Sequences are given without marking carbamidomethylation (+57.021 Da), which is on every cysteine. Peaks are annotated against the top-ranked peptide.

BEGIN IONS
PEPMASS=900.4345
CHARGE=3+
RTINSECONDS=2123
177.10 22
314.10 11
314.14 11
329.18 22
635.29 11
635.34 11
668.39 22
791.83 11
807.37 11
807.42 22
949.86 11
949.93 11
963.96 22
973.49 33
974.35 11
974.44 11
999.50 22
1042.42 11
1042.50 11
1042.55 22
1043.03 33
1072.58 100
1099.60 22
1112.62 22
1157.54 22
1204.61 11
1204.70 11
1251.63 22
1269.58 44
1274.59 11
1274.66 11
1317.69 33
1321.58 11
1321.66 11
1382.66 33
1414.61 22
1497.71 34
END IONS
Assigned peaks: 1072.58 is y10, 1317.69 is y12, 807.42 is b6, 1269.58 is b10, 635.29 is b10^2, 1382.66 is b11
Possible identities: {"LREFNFSDEMINMPIQSLSGGWK": "60%"}

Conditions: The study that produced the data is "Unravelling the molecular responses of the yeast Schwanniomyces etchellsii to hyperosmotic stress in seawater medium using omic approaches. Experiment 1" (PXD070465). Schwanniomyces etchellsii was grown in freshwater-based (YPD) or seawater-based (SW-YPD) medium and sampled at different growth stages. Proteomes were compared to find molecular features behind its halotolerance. Sample details: organism: Schwanniomyces etchellsii; strain: CECT 11406; material: yeast cells. Protease used: trypsin. The instrument used was TripleTOF 6600+.